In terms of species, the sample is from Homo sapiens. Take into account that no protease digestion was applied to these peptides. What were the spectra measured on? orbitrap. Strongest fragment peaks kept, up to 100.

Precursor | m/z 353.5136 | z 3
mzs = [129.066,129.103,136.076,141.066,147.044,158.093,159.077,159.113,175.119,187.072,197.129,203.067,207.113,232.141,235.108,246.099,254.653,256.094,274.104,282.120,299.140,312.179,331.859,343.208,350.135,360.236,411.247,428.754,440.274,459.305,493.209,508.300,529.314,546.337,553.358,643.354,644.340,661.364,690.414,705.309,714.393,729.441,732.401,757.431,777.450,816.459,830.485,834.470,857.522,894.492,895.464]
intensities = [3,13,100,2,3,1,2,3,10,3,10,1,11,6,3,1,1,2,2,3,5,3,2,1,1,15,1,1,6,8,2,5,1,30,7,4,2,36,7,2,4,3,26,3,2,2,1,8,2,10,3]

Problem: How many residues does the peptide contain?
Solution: Residues: 9.

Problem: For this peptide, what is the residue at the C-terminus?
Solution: Arginine, symbol R.

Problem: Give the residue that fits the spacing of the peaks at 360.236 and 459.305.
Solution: The spacing comes out at 99.069. That corresponds to valine (V), residue mass 99.068.

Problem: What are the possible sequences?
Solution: YYADSVKGR [confident]

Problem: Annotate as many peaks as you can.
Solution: 136.08 = Imm-Y | 158.09 = y1-NH3 | 159.08 = AD-CO internal | 175.12 = y1 | 187.07 = AD internal | 203.07 = DS internal | 207.11 = YA-CO internal | 232.14 = y2 | 235.11 = YA internal | 256.09 = ADS-H2O internal | 274.10 = ADS internal | 299.14 = a2 | 343.21 = y3-NH3 | 350.14 = YAD internal | 360.24 = y3 | 459.31 = y4 | 529.31 = y5-NH3 | 546.34 = y5 | 643.35 = y6-H2O | 644.34 = y6-NH3 | 661.36 = y6 | 714.39 = y7-H2O | 732.40 = y7 | 895.46 = y8

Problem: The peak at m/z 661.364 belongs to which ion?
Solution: m/z 661.364: y6, the last 6 residues (DSVKGR), charge 1+.

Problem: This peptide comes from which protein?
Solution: Immunoglobulin heavy variable 3-64D (IGHV3-64D, A0A0J9YX35), residues 78 to 86; the same sequence is also encoded elsewhere (other genes: 12).

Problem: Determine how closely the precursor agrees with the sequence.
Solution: The calculated m/z equals 353.5137; accordingly, the error equals -0.3 ppm.